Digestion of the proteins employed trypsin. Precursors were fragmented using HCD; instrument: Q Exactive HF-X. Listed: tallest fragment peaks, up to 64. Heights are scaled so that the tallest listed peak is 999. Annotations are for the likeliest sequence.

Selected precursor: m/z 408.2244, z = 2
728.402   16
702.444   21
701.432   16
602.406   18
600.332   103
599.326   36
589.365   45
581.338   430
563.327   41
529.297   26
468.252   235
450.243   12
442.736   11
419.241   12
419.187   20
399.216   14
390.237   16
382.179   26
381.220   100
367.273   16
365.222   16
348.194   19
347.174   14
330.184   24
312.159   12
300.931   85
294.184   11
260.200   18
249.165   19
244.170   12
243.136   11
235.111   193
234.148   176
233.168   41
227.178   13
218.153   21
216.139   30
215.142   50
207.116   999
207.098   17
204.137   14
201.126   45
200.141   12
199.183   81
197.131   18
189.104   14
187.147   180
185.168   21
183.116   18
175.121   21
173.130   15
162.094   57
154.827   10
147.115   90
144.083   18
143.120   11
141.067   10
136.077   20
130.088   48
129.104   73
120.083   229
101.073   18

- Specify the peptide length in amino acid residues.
  It contains 7 residues.

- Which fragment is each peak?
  [(147.115, "y1 +K"), (234.148, "y2 +S"), (381.220, "y3 +F"), (468.252, "y4 +S"), (581.338, "y5 +L"), (728.402, "y6 +F"), (235.111, "b2 +SF"), (348.194, "b3 +L"), (129.104, "y1-H2O"), (130.088, "y1-NH3"), (216.139, "y2-H2O"), (450.243, "y4-H2O"), (563.327, "y5-H2O"), (330.184, "b3-H2O"), (207.116, "a2"), (399.216, "precursor-H2O++"), (173.130, "LS-CO internal"), (183.116, "LS-H2O internal"), (201.126, "LS internal"), (120.083, "imm(F)")]

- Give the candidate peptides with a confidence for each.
    SFLSFSK - almost certain, 99%

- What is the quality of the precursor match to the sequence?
  Calc. m/z 408.2185, error +14.4 ppm.

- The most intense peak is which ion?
  m/z 207.116 is labelled a2, which refers to the first 2 residues (SF), charge 1+, minus CO.

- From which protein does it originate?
  Putative membrane hydrolase (YfhP) (BTBSAS_260005, A0A2X0QKC4, Brochothrix thermosphacta), residues 256 to 262; it is shared, with other genes numbering 1.

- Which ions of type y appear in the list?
  y1, y2, y3, y4, y5 and y6.